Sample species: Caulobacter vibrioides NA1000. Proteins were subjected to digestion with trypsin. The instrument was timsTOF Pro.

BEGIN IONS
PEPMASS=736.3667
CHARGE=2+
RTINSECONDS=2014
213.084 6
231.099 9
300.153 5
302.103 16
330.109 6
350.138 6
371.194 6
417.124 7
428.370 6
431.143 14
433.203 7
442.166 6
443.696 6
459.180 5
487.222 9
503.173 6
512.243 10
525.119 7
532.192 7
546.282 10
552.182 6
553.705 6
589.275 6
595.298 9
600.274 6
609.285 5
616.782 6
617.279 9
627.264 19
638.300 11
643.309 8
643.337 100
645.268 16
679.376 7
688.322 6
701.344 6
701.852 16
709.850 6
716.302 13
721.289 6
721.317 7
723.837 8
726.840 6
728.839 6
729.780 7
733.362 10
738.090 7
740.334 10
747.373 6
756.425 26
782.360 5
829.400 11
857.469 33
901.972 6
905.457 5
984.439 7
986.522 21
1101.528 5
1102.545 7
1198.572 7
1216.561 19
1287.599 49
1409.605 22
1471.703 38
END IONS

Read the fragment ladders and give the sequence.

Precursor neutral mass is 1470.719 Da (m/z 736.3667, charge state 2+).

y series, C-terminal residue first, counted from water plus a proton (19.018):
y ion 433.203: +414.185 = an unassigned stretch
y ion 546.282: +113.079 = L/I
y ion 643.337: +97.055 = P
y ion 756.425: +113.088 = L/I
y ion 857.469: +101.044 = T
y ion 986.522: +129.053 = E
y ion 1216.561: +230.039 = possibly D + D
y ion 1287.599: +71.038 = A
Remaining mass between the last y ion and MH+: 184.13 = possibly A + L/I (order not shown)

Here is the b series, read from the N-terminus and starting from a proton (1.007):
b ion 371.194: +370.187 = an unassigned stretch
b ion 716.302: +345.108 = an unassigned stretch
b ion 829.400: +113.098 = L/I

Given the precursor mass, the b ion at 371.194 and the y ion at 1216.561 break bonds that are 115.02 apart: possibly D
Given the precursor mass, the b ion at 371.194 and the y ion at 986.522 break bonds that are 115.02 apart: D

Sequence with mass gaps: [184.13 Da]A[115.02 Da]DETLPL[414.185 Da]. L = Leu or Ile.

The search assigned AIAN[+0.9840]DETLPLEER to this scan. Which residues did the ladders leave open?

- AI: calculated 184.121, observed 184.13
- N[+0.9840]: calculated 115.027, observed 115.02
- EER: calculated 414.186, observed 414.185
Total: 1470.720 Da calculated, 1470.719 Da from the precursor.

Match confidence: confident
Interpreted peaks: 643.337 is y(5) | 1287.599 is y(11) | 857.469 is y(7) | 756.425 is y(6) | 986.522 is y(8) | 1216.561 is y(10) | 716.302 is b(7) | 829.400 is b(8) | 546.282 is y(4) | 1198.572 is y(10)-H2O | 433.203 is y(3) | 371.194 is b(4) | 600.274 is y(10)-NH3++ | 300.153 is int(IAN[+0.9840]) | 1101.528 is y(9)